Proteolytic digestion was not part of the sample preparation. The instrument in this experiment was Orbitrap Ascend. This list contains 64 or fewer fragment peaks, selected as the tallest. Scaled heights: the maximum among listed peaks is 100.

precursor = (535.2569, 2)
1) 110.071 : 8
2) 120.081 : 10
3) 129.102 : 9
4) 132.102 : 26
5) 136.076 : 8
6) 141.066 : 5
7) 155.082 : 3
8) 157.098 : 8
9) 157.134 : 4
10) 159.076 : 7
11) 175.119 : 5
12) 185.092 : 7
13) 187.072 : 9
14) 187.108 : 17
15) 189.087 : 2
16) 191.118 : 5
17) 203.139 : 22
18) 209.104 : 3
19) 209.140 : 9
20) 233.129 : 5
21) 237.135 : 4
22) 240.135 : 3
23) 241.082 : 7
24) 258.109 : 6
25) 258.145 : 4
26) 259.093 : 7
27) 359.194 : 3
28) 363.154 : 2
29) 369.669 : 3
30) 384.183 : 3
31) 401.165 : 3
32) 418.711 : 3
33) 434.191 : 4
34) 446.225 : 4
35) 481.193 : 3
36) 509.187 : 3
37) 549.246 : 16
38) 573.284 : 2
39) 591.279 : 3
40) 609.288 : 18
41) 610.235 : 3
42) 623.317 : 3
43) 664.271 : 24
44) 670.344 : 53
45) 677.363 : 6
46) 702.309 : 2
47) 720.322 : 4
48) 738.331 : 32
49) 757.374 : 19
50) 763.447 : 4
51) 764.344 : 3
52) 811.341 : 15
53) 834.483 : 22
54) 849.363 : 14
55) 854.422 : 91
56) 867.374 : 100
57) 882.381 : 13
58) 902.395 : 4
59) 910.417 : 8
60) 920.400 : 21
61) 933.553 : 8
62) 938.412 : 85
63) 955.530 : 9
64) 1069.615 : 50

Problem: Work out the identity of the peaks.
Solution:
mz,ion
132.102,y1
136.076,Y immonium
189.087,TS internal
203.139,y2
240.135,b2-H2O
241.082,EE-H2O internal
258.145,b2
259.093,EE internal
359.194,b3
369.669,b6++
434.191,b7++
446.225,b4
481.193,ETSY internal
509.187,SYEE internal
591.279,b5-H2O
609.288,b5
720.322,b6-H2O
738.331,b6
849.363,b7-H2O
867.374,b7
910.417,a8
920.400,b8-H2O
938.412,b8

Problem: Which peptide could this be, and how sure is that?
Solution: KETSYEEAL
Chance of being right: 99%
Probable co-eluting peptide: GEAFDGARDM (2+, m/z 534.73): b2 187.072, b3 258.109, y5 549.246, y6 664.271, y7 811.341, y8 882.381